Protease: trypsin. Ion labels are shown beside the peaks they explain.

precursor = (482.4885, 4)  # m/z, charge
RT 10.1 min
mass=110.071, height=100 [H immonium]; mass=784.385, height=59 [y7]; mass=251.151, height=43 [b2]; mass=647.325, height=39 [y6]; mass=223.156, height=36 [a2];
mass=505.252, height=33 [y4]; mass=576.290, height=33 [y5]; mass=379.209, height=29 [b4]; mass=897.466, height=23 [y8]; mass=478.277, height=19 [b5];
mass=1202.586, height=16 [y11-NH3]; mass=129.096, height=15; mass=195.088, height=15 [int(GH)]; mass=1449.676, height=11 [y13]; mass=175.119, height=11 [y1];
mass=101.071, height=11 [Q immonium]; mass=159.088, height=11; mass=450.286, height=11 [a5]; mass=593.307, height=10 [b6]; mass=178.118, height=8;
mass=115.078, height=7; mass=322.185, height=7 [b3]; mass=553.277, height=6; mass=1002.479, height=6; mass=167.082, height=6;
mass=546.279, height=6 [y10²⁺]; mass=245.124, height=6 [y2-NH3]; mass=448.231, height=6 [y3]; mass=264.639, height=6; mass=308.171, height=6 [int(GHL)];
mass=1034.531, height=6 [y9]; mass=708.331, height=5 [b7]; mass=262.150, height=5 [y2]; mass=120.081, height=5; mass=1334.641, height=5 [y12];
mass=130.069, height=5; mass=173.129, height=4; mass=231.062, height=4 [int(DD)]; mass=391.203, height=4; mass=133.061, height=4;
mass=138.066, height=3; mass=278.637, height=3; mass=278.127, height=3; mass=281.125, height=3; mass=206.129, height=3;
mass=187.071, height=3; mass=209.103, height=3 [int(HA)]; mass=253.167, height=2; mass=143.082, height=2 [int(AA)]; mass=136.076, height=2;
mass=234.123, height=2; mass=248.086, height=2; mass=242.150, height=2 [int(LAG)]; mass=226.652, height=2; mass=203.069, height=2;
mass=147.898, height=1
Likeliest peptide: HLAGVDDQGHLHAAGWSR (confidence 99%)
Molecular formula: C83H123N29O25; Calculated monoisotopic mass: 1925.9245 Da; Matched intensity: 83%; Bond coverage: 16 of 17; Neutral mass: 1925.925 Da; Residues the ladder does not order: H1-L2